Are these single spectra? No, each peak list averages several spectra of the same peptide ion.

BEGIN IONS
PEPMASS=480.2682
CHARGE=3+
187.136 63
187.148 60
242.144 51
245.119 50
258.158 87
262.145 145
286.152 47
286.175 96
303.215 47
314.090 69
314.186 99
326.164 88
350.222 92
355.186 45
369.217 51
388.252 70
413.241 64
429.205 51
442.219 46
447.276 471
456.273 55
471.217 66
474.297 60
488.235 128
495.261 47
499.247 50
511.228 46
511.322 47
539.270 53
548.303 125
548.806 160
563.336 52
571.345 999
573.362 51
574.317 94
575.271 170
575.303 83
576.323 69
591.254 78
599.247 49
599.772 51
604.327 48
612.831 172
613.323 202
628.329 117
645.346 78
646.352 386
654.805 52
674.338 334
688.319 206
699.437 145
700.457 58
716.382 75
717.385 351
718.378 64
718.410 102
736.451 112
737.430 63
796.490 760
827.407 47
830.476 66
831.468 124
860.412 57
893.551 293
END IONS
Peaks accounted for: 187.14 a2; 245.12 y2-NH3; 262.15 y2; 286.18 y5++; 326.16 b3-H2O; 350.22 y6++; 447.28 y8++; 474.30 y4; 548.30 y10++; 548.81 y10++ isotope; 571.35 y5; 612.83 y11++; 613.32 y11++ isotope; 699.44 y6; 796.49 y7; 893.55 y8
Matches:
- TIESDPPKPIVSR (near certain)
Monoisotopic mass: 1437.7827 Da
Matched intensity: 48%
Bond coverage: 8 of 12
Residues whose order the peaks leave open: T1-I2, S4-D5, I10-V11, S12-R13

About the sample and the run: The sample material stems from Zea mays. Peptides were fragmented with CID.